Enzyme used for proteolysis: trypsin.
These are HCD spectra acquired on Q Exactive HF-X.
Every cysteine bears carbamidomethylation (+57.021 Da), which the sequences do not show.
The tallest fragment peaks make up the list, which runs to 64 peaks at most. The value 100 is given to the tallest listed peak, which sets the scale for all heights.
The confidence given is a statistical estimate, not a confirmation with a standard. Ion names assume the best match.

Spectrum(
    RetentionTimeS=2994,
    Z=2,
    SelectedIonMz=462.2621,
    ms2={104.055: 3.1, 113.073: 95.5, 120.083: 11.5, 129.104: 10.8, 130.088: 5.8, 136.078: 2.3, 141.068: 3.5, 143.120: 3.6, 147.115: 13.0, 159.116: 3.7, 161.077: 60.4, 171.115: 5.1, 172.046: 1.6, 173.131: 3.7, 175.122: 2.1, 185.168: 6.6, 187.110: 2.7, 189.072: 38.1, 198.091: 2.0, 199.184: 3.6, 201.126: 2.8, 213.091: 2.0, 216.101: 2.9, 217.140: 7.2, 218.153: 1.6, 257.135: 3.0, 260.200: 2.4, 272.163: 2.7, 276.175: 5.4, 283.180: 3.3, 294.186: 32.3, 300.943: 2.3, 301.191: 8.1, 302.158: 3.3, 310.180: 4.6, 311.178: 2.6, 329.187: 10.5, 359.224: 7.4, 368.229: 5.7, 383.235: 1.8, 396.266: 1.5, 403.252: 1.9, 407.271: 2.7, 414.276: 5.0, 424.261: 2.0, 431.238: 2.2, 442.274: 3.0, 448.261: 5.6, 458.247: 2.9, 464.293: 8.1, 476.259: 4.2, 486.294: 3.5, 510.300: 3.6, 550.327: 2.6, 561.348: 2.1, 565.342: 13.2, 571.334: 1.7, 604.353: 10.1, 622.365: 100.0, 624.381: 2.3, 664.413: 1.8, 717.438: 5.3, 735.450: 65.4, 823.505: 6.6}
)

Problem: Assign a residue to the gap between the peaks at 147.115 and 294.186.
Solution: Spacing 147.071 -> phenylalanine (F), residue mass 147.068.

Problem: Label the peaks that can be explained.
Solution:
- immonium M, 104.055
- immonium F, 120.083
- y1-H2O, 129.104
- y1-NH3, 130.088
- int IG-CO, 143.120
- y1, 147.115
- a2, 161.077
- int IG, 171.115
- b2, 189.072
- int GTG-H2O, 198.091
- int GTG, 216.101
- int IGT, 272.163
- y2-H2O, 276.175
- y2, 294.186
- b3, 302.158
- int IGTG, 329.187
- y7-H2O++, 359.224
- y7++, 368.229
- y3, 407.271
- y4, 464.293
- y5, 565.342
- y6-H2O, 604.353
- y6, 622.365
- y7-H2O, 717.438
- y7, 735.450

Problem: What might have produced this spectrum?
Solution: GMIGTGIFK
Confidence: secure

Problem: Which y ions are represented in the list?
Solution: y1, y2, y3, y4, y5, y6 and y7.

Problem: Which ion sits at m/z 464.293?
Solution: Peak m/z 464.293 -> y4: the last 4 residues (GIFK), charge 1+.